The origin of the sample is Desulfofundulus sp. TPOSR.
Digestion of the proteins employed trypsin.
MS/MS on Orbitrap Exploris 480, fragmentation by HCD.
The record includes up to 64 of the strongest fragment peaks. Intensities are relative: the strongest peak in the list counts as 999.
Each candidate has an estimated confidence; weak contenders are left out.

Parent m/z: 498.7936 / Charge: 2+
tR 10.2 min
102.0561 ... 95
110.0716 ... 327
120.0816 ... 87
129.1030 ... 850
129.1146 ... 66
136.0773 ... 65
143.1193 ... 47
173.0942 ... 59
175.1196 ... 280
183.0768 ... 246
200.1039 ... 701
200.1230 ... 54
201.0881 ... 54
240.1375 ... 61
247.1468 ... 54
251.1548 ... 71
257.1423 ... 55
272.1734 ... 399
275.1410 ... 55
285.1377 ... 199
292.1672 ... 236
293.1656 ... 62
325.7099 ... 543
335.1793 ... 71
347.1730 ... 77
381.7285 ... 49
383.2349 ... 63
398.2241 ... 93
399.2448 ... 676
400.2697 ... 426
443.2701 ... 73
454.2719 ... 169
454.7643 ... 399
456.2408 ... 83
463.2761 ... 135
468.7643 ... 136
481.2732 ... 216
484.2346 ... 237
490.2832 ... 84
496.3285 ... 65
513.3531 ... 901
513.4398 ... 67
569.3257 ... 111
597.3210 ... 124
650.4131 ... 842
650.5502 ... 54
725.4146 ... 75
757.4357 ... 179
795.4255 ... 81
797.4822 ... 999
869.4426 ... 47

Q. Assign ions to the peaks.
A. 110.0716 [H immonium]; 120.0816 [F immonium]; 129.1146 [R immonium]; 175.1196 [y1]; 183.0768 [b2-NH3]; 200.1039 [b2]; 257.1423 [int(FH-CO)]; 272.1734 [y2]; 285.1377 [int(FH)]; 325.7099 [y5^2+]; 347.1730 [b3]; 398.2241 [int(FHL)]; 399.2448 [y6^2+]; 400.2697 [y3]; 454.7643 [y7-NH3^2+]; 456.2408 [a4]; 463.2761 [y7^2+]; 484.2346 [b4]; 490.2832 [precursor-NH3^2+]; 496.3285 [y4-NH3]; 513.3531 [y4]; 569.3257 [a5]; 597.3210 [b5]; 650.4131 [y5]; 725.4146 [b6]; 797.4822 [y6]

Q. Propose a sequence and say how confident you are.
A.
- AQFHLKPR, 99%

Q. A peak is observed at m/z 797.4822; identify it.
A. m/z 797.4822 = y6; the last 6 residues (FHLKPR), charge 1+.

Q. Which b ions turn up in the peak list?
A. b2, b3, b4, b5 and b6.

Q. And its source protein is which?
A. NADH-quinone oxidoreductase subunit E (SAMN02745219_03255, A0A1M6LVU2, Desulfofundulus thermosubterraneus), residues 72 to 79 (other genes whose proteins hold it: 1).